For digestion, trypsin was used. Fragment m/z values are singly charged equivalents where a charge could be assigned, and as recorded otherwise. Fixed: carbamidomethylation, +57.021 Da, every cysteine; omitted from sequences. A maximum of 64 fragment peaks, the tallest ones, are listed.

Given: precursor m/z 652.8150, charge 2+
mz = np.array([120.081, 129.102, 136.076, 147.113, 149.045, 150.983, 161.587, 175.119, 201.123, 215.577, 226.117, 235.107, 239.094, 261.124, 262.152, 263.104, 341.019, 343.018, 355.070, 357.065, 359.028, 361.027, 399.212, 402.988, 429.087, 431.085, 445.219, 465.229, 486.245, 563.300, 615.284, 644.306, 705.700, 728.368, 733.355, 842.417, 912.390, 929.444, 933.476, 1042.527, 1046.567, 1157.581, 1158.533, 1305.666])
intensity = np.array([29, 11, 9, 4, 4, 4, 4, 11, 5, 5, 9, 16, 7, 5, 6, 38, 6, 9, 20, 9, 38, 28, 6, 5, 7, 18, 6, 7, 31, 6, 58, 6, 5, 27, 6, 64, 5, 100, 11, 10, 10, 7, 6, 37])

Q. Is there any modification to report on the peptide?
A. No, there is none to report.

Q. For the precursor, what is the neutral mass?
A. 1303.615 Da, from (m/z − 1.00728) × 2.

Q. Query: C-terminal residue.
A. R, that is, arginine.

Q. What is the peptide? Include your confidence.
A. FDLSNLESHSR (very strong)

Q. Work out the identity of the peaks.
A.
175.12: y1
262.15: y2
399.21: y3
486.25: y4
615.28: y5
728.37: y6
842.42: y7
929.44: y8
465.23: y8^2
1042.53: y9
263.10: b2
235.11: a2
644.31: parent-NH3^2
201.12: int LS
120.08: Imm-F

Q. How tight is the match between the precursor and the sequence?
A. Theoretical m/z 652.8151; mass error -0.2 ppm.

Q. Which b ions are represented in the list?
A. b2.

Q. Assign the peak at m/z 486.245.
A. The peak at m/z 486.245 is the ion y4, which here means the last 4 residues (SHSR), charge 1+.